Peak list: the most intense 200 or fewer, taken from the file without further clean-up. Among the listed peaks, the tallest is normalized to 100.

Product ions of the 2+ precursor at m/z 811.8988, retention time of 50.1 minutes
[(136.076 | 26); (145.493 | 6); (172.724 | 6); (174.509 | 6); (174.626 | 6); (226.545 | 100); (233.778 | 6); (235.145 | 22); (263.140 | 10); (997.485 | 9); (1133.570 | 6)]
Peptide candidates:
#1 YVYTVGGNQAYM(ox)IK - toss-up
Observed mass: 1621.783 Da
Assigned peaks:
  136.076 immonium Y
  235.145 a2
  263.140 b2
  997.485 y9

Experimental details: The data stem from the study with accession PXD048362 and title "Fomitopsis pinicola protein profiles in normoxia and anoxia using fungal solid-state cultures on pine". Sample source (organism): Fomitopsis pinicola. Proteolysis: trypsin. Spectra from Orbitrap Exploris 480.